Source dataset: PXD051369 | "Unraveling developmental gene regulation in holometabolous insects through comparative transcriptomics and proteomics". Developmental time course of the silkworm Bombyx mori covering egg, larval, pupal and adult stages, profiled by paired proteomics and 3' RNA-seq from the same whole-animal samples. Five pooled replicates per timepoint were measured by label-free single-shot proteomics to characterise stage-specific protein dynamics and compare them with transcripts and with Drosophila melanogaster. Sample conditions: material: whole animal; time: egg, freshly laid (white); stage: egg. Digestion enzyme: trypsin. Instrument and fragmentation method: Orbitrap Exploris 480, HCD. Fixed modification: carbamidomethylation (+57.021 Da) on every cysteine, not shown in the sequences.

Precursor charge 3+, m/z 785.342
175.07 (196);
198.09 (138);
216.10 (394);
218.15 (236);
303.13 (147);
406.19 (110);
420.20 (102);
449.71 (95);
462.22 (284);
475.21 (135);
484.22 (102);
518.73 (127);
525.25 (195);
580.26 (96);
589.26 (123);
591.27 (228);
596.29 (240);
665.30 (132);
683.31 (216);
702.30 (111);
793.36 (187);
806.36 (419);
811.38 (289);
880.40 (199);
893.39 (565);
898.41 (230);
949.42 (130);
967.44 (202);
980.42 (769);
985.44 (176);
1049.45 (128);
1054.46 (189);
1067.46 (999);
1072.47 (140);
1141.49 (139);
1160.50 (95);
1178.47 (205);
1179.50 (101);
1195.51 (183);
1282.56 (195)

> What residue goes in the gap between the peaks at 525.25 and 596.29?
Gap: 71.04 | Match: alanine (A) | Residue mass: 71.04

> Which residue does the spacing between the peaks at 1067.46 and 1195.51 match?
Gap: 128.05 | Match: glutamine (Q) | Residue mass: 128.06

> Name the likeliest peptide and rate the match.
AAASHSASQSSSSQSSSSQEDEAK (almost certain)

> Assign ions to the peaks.
- internal-SS, 175.07
- internal-SQ-18, 198.09
- internal-SQ, 216.10
- y2, 218.15
- internal-SQS, 303.13
- b9^2, 406.19
- b5-18, 420.20
- b10^2, 449.71
- y4, 462.22
- b11-18^2, 484.22
- b6, 525.25
- b13^2, 580.26
- y11-18^2, 589.26
- y5, 591.27
- b7, 596.29
- b8-18, 665.30
- b8, 683.31
- y6-17, 702.30
- b9-18, 793.36
- y7, 806.36
- b9, 811.38
- b10-18, 880.40
- y8, 893.39
- b10, 898.41
- b11-18, 967.44
- y9, 980.42
- b11, 985.44
- y10-18, 1049.45
- b12-18, 1054.46
- y10, 1067.46
- b12, 1072.47
- b13-18, 1141.49
- y11-17, 1178.47
- y11, 1195.51
- y12, 1282.56

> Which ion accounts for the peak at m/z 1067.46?
m/z: 1067.46 | Ion: y10 | Description: the last 10 residues (SSSSQEDEAK), charge 1+

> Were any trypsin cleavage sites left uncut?
Missed cleavages: none.

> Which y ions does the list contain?
y2, y4, y5, y7, y8, y9, y10, y11 and y12.

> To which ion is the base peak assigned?
m/z 1067.46 is labelled y10, which refers to the last 10 residues (SSSSQEDEAK), charge 1+.